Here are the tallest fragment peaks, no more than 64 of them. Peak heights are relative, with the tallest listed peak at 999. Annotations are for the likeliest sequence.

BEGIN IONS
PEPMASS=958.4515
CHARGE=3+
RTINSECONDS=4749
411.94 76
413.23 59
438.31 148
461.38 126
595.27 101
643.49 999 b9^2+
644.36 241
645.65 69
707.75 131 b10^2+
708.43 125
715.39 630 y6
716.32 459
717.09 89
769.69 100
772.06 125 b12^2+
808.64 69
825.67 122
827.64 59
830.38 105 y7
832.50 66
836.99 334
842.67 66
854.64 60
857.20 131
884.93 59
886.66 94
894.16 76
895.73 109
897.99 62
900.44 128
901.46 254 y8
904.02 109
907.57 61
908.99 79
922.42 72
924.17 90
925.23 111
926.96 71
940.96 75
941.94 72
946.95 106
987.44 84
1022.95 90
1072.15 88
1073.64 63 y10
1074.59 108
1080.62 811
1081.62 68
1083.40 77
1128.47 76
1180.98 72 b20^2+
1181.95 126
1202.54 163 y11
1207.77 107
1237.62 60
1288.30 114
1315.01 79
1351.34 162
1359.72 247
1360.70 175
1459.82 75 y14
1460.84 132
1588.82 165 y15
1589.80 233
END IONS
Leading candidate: (+229.16)-AC(+57.02)PC(+57.02)RPQADEGAEEDGADSNLLIR
Confidence: 90%
Modified residues: a TMT 6/10/11-plex tag on the N-terminus, carbamidomethylation on C2 and carbamidomethylation on C4 | Measured neutral mass: 2872.333 Da | Order not shown by the fragments: A1-D9, G11-A12, D15-G16, S19-N20, L21-R24

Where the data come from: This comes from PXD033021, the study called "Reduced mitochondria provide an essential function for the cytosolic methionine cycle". Organism: Paratrimastix pyriformis. Cleaved with trypsin. For these measurements the instrument was Orbitrap Fusion and fragmentation was done by CID. Fragment m/z values are accurate only to about 0.5.